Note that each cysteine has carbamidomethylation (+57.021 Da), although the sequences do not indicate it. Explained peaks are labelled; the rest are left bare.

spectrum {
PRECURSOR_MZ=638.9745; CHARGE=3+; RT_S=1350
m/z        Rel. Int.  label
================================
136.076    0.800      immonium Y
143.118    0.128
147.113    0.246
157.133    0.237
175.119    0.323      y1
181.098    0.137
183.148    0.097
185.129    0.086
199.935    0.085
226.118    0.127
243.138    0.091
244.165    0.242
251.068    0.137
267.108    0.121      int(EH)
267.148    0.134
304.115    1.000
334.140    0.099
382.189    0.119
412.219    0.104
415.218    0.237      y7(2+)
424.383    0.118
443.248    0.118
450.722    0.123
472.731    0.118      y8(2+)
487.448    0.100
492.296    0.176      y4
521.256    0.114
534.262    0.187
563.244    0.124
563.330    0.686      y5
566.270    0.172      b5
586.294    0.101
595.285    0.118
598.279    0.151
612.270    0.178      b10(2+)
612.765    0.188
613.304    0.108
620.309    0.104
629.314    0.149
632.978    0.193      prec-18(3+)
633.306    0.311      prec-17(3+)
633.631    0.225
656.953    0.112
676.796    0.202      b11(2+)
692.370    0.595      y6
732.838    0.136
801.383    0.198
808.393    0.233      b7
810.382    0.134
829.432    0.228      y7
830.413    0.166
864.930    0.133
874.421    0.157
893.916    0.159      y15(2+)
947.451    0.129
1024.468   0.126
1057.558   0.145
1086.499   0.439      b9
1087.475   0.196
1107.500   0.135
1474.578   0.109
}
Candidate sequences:
1. KGEHNLEYDHEAFLGR (confident)
Calculated mass: 1913.9020 Da
Error: -0.2 ppm
Bond coverage: 9 of 15
Measured neutral mass: 1913.902 Da

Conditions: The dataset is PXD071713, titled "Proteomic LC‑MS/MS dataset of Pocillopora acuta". Taxon: Pocillopora acuta. Recorded for this sample: material: whole larvae (pool of 10); time: stage 4 settler. The proteins underwent trypsin digestion. The instrument was Q Exactive HF, and the fragmentation method was HCD.